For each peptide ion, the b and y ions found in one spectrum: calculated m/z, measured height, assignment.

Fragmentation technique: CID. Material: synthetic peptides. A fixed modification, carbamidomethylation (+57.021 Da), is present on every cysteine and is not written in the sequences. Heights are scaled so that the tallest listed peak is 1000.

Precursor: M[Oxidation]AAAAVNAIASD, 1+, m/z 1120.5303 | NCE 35
* 829.424 1000 (b9)
* 973.495 838 (y11)
* 900.461 574 (b10)
* 987.493 574 (b11)
* 716.340 265 (b8)
* 531.260 132 (b6)
* 645.302 103 (b7)
* 902.458 88 (y10)
* 689.346 74 (y7)
* 432.191 44 (b5)
* 590.278 44 (y6)
* 760.384 44 (y8)
* 831.421 44 (y9)

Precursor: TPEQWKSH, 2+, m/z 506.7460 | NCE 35
* 456.209 1000 (b4)
* 557.283 269 (y4)
* 407.696 231 (y6++)
* 685.342 218 (y5)
* 814.384 218 (y6)
* 857.415 154 (b7)
* 243.109 141 (y2)
* 770.383 141 (b6)
* 429.211 128 (b7++)
* 371.204 115 (y3)
* 642.288 103 (b5)
* 156.077 90 (y1)
* 199.108 90 (b2)
* 328.150 51 (b3)
* 343.174 51 (y5++)
* 385.695 38 (b6++)
* 911.437 26 (y7)
* 279.145 13 (y4++)

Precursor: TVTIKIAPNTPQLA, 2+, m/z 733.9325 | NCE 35
* 689.409 1000 (b13++)
* 740.394 690 (y7)
* 727.471 520 (b7)
* 428.250 470 (y4)
* 633.874 450 (y12++)
* 1039.615 430 (b10)
* 656.434 300 (b6)
* 811.431 280 (y8)
* 924.515 230 (y9)
* 632.867 190 (b12++)
* 529.298 130 (y5)
* 543.350 130 (b5)
* 1052.610 110 (y10)
* 415.255 100 (b4)
* 643.341 90 (y6)
* 938.567 80 (b9)
* 683.409 60 (y13++)
* 1266.742 60 (y12)
* 302.171 40 (b3)
* 1165.694 40 (y11)
* 520.311 30 (b10++)
* 568.837 30 (b11++)
* 583.351 30 (y11++)
* 824.524 30 (b8)
* 1264.726 30 (b12)
* 331.198 20 (y3)
* 526.809 20 (y10++)
* 1136.667 20 (b11)

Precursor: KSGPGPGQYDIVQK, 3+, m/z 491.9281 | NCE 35
* 765.414 1000 (y6)
* 602.351 760 (y5)
* 383.211 490 (y6++)
* 427.230 440 (b5)
* 355.185 410 (b8++)
* 436.717 400 (b9++)
* 664.336 390 (b13++)
* 709.363 300 (b8)
* 374.240 290 (y3)
* 581.304 240 (b7)
* 629.825 210 (y12++)
* 291.156 140 (b7++)
* 447.240 120 (y7++)
* 550.772 120 (b11++)
* 524.283 110 (b6)
* 216.134 100 (b2)
* 600.306 100 (b12++)
* 275.171 90 (y2)
* 487.324 90 (y4)
* 601.314 90 (y11++)
* 673.341 90 (y13++)
* 893.473 80 (y7)
* 273.156 60 (b3)
* 147.113 40 (y1)
* 552.788 40 (y10++)
* 950.494 40 (y8)
* 262.645 30 (b6++)
* 370.208 30 (b4)
* 244.166 20 (y4++)
* 301.679 20 (y5++)
* 872.426 20 (b9)
* 1199.605 20 (b12)
* 987.453 10 (b10)